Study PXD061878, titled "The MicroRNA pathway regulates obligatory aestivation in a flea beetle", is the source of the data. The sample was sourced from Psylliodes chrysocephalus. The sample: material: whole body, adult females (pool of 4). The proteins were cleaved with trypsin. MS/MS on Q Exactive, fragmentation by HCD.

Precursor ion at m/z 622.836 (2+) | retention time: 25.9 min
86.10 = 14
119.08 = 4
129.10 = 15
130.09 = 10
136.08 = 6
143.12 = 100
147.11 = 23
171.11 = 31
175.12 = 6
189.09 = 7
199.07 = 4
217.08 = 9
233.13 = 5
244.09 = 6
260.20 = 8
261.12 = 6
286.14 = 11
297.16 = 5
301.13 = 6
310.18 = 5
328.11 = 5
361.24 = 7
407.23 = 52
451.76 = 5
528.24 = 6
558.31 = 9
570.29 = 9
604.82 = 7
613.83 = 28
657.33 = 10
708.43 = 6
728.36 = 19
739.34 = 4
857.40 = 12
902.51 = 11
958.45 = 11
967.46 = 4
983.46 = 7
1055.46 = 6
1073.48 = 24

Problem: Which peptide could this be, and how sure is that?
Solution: EGGVGHTFVTLK
Match probability: 0.99

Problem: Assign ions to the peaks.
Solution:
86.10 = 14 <Imm-L/I>
119.08 = 4 <unknown>
129.10 = 15 <y(1)-H2O>
130.09 = 10 <y(1)-NH3>
136.08 = 6 <unknown>
143.12 = 100 <unknown>
147.11 = 23 <y(1)>
171.11 = 31 <unknown>
175.12 = 6 <unknown>
189.09 = 7 <unknown>
199.07 = 4 <unknown>
217.08 = 9 <unknown>
233.13 = 5 <unknown>
244.09 = 6 <b(3)>
260.20 = 8 <y(2)>
261.12 = 6 <unknown>
286.14 = 11 <unknown>
297.16 = 5 <unknown>
301.13 = 6 <unknown>
310.18 = 5 <unknown>
328.11 = 5 <unknown>
361.24 = 7 <y(3)>
407.23 = 52 <unknown>
451.76 = 5 <y(8)(2+)>
528.24 = 6 <unknown>
558.31 = 9 <y(11)(2+)>
570.29 = 9 <unknown>
604.82 = 7 <unknown>
613.83 = 28 <parent-H2O(2+)>
657.33 = 10 <unknown>
708.43 = 6 <y(6)>
728.36 = 19 <unknown>
739.34 = 4 <unknown>
857.40 = 12 <unknown>
902.51 = 11 <y(8)>
958.45 = 11 <unknown>
967.46 = 4 <b(10)-H2O>
983.46 = 7 <unknown>
1055.46 = 6 <unknown>
1073.48 = 24 <unknown>
Likely interfering peptide: GIDTEASYPYK/2 at m/z 622.30, with 171.11 -> b(2), 286.14 -> b(3), 310.18 -> y(2), 407.23 -> y(3), 570.29 -> y(4), 657.33 -> y(5), 728.36 -> y(6), 857.40 -> y(7), 958.45 -> y(8), 1073.48 -> y(9)